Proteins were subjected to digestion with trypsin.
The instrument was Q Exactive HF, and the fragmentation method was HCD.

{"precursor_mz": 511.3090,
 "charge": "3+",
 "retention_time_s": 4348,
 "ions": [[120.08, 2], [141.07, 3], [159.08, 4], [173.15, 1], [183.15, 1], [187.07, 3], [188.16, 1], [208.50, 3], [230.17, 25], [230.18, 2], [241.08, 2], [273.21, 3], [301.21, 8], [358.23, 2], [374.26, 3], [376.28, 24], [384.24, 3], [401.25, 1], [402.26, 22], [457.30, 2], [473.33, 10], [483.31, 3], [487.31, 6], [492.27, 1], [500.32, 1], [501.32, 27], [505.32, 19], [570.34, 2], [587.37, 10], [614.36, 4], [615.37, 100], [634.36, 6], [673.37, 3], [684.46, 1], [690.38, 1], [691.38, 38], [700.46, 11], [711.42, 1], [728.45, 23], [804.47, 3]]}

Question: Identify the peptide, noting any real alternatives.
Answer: [TMT6plex]-ATVNLLGEEK[TMT6plex]
Reliability: almost certain, 99%

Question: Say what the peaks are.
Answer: 615.37 is b4+, 691.38 is y4+, 501.32 is b3+, 230.17 is cleaved tag, 376.28 is y1+, 728.45 is b5+, 402.26 is b2+, 505.32 is y2+, 700.46 is a5+, 473.33 is a3+, 587.37 is a4+, 301.21 is b1+, 634.36 is y3+, 487.31 is y2-H2O+, 159.08 is GE-CO internal, 673.37 is y4-H2O+, 187.07 is GE internal, 273.21 is a1+, 384.24 is b2-H2O+, 374.26 is a2+, 483.31 is b3-H2O+, 804.47 is y5+, 711.42 is b5-NH3+

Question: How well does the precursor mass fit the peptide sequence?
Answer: From the calculated m/z, 511.3080, an error of +1.9 ppm follows.

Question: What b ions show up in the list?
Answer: b1, b2, b3, b4 and b5.

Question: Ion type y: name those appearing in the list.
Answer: y1, y2, y3, y4 and y5.

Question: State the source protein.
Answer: Receptor expression-enhancing protein 5 (REEP5, Q00765), residues 177 to 186.